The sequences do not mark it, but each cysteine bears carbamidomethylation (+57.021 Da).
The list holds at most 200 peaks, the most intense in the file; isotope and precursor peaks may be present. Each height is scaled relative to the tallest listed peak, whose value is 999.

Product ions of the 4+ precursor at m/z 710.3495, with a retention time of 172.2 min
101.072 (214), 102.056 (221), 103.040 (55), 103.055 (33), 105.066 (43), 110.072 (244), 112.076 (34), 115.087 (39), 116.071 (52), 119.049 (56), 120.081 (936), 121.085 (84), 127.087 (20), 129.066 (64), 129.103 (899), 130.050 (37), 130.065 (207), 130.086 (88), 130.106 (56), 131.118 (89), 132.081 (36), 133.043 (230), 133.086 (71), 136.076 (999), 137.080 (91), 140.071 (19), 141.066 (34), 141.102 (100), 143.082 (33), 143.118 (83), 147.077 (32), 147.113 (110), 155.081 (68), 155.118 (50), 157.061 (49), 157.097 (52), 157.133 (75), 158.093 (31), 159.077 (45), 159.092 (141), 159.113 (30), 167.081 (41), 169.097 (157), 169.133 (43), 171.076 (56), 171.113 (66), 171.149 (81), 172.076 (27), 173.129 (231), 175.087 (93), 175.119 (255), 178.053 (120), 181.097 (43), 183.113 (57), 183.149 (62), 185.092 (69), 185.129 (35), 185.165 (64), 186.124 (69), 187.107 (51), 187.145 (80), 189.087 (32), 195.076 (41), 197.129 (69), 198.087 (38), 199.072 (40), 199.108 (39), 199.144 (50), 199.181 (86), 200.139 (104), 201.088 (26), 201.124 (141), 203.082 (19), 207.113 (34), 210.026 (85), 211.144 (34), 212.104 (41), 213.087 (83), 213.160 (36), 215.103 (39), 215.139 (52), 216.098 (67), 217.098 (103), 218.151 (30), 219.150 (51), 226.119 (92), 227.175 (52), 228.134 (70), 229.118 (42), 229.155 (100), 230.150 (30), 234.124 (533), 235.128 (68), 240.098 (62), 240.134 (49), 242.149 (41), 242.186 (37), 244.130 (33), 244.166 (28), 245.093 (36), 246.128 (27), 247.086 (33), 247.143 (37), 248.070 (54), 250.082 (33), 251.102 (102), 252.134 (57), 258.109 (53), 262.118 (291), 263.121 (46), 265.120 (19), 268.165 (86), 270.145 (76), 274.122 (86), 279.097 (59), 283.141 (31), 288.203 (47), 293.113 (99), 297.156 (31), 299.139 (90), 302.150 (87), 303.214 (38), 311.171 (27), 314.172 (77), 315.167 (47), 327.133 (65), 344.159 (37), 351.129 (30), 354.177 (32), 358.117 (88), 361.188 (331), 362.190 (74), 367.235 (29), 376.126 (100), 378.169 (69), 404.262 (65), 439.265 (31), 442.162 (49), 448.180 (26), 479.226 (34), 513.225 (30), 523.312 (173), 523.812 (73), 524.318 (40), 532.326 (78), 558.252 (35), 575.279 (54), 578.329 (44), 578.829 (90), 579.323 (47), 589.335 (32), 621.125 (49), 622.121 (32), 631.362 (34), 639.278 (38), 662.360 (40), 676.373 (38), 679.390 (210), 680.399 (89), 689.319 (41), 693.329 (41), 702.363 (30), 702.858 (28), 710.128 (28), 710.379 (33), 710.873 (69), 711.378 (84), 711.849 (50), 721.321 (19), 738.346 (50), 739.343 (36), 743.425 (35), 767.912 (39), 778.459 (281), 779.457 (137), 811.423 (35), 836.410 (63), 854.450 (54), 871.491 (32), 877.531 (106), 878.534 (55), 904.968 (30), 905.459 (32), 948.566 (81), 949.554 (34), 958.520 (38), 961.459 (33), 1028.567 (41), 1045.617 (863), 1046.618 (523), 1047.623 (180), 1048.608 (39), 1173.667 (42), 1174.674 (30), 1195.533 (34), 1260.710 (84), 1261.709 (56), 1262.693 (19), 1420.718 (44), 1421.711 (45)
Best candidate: NFVVDYYETSSLCSQPAVVFQTKR
Chance of being right: 0.99
Not ruled out: none
Chemical formula: C127H192N32O40S | Explained intensity: 61% | Precursor neutral mass: 2837.369 Da | Residues the ladder does not order: N1-F2, V4-D5, Y7-E8, S10-C13
Marked peaks:
* 101.072 = immonium Q
* 102.056 = immonium E
* 120.081 = immonium F
* 121.085 = immonium F M+1
* 133.043 = immonium C(cam)
* 136.076 = immonium Y
* 137.080 = immonium Y M+1
* 141.102 = internal-PA-CO
* 143.118 = internal-AV-CO
* 158.093 = y1-NH3
* 169.097 = internal-PA
* 171.076 = internal-TS-H2O
* 171.113 = internal-AV
* 171.149 = internal-VV-CO
* 173.129 = internal-SL-CO
* 175.119 = y1
* 183.113 = internal-SL-H2O
* 187.107 = internal-VD-CO
* 189.087 = internal-TS
* 198.087 = internal-SQ-H2O
* 199.144 = internal-VV
* 201.124 = internal-SL
* 215.103 = internal-VD
* 216.098 = internal-SQ
* 219.150 = internal-FV-CO
* 226.119 = internal-QP
* 230.150 = internal-TK
* 234.124 = a2
* 235.128 = a2 M+1
* 245.093 = b2-NH3
* 246.128 = internal-LC-CO
* 247.143 = internal-FV
* 248.070 = internal-CS
* 251.102 = internal-DY-CO
* 262.118 = b2
* 263.121 = b2 M+1
* 265.120 = internal-YE-CO
* 268.165 = internal-PAV
* 274.122 = internal-LC
* 279.097 = internal-DY
* 293.113 = internal-YE
* 297.156 = internal-QPA
* 299.139 = internal-YY-CO
* 303.214 = y2
* 314.172 = internal-VVD
* 327.133 = internal-YY
* 344.159 = b3-NH3
* 358.117 = internal-CSQ-H2O
* 361.188 = b3
* 362.190 = b3 M+1
* 367.235 = internal-PAVV
* 376.126 = internal-CSQ
* 378.169 = internal-VDY
* 404.262 = y3
* 439.265 = y7²⁺
* 442.162 = internal-DYY
* 523.312 = y9²⁺
* 523.812 = y9²⁺ M+1
* 524.318 = y9²⁺ M+2
* 532.326 = y4
* 558.252 = b5-NH3
* 575.279 = b5
* 578.829 = y10-NH3²⁺
* 662.360 = y5-NH3
* 679.390 = y5
* 680.399 = y5 M+1
* 702.363 = y12-NH3²⁺
* 702.858 = y12-NH3²⁺ M+1
* 721.321 = b6-NH3
* 738.346 = b6
* 778.459 = y6
* 779.457 = y6 M+1
* 854.450 = y15²⁺
* 877.531 = y7
* 878.534 = y7 M+1
* 904.968 = y16²⁺
* 948.566 = y8
* 1045.617 = y9
* 1046.618 = y9 M+1
* 1047.623 = y9 M+2
* 1173.667 = y10
* 1174.674 = y10 M+1
* 1260.710 = y11
* 1261.709 = y11 M+1

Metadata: The origin of the sample is Homo sapiens. Recorded for this sample: material: peripheral blood mononuclear cells; treatment: inflammatory stimulation plus dexamethasone; extract: cytoplasmic proteins. Protease: trypsin. The peptide ions were fragmented by HCD.